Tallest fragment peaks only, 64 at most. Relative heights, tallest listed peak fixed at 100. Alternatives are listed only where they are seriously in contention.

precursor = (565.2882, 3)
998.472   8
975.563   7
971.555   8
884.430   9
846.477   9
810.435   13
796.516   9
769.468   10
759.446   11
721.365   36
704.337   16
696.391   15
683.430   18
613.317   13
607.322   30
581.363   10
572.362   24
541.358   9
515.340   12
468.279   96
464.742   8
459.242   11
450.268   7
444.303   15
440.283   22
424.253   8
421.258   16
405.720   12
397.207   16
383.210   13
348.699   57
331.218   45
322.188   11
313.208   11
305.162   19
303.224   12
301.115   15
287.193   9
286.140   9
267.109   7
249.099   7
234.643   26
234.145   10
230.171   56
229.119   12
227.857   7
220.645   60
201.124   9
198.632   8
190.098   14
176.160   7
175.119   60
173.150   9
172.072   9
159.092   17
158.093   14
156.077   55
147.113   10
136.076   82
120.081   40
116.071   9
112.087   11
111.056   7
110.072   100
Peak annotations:
m/z 175.119: y1
m/z 322.188: y2
m/z 421.258: y3
m/z 607.322: y5
m/z 721.365: y6
m/z 884.430: y7
m/z 998.472: y8
m/z 331.218: b1
m/z 468.279: b2
m/z 234.643: b2^2
m/z 581.363: b3
m/z 696.391: b4
m/z 348.699: b4^2
m/z 810.435: b5
m/z 405.720: b5^2
m/z 158.093: y1-17
m/z 305.162: y2-17
m/z 704.337: y6-17
m/z 450.268: b2-18
m/z 397.207: b5-17^2
m/z 303.224: a1
m/z 440.283: a2
m/z 172.072: int. NG
m/z 201.124: int. LD-28
m/z 229.119: int. LD
m/z 286.140: int. GEV
m/z 301.115: int. NGE
m/z 110.072: imm. H
m/z 112.087: imm. R-17
m/z 120.081: imm. F
m/z 136.076: imm. Y
m/z 230.171: intact tag
Shortlist:
1. (+229.16)-THLDNYNGEVFR - confident, 99%
Molecular formula: C72[13C]4H113N20[15N]O23
Matched intensity: 67%
Bond coverage: 10 of 11
Organism: Drosophila melanogaster
Observed mass: 1692.843 Da
Order taken from the database: G8-E9

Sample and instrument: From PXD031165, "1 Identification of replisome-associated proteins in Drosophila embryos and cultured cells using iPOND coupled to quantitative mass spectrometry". The sample derives from Drosophila melanogaster. The sample: extract: iPOND streptavidin pull-down of EdU-labelled nascent chromatin; multiplexed conditions: EdU pulse and thymidine chase replicates. The proteins underwent trypsin digestion. The method of fragmentation was HCD.